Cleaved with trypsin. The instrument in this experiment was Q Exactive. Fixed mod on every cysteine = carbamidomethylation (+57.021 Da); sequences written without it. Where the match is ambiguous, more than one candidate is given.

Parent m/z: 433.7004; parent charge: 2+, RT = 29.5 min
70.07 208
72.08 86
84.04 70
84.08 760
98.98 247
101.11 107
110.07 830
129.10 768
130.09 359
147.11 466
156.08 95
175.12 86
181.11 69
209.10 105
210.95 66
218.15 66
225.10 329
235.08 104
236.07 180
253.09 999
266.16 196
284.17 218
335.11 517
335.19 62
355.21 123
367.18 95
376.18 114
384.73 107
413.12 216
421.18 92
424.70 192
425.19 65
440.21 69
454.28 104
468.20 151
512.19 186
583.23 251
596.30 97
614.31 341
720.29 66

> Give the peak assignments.
147.11: y1 +K
284.17: y2 +H
355.21: y3 +A
454.28: y4 +V
614.31: y5 +C
376.18: y6^2+ +H
253.09: b2 +DH
413.12: b3 +C
512.19: b4 +V
583.23: b5 +A
720.29: b6 +H
129.10: y1-H2O
130.09: y1-NH3
266.16: y2-H2O
235.08: b2-H2O
225.10: a2
424.70: prec-H2O^2+
181.11: internal AH-CO
209.10: internal AH
468.20: internal HCVA
72.08: imm. V
84.08: imm. K-NH3
101.11: imm. K
110.07: imm. H

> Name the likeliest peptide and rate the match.
DHCVAHK (prob. 0.99)

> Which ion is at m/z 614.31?
The ion y5 gives the peak at m/z 614.31; it corresponds to the last 5 residues (CVAHK), charge 1+.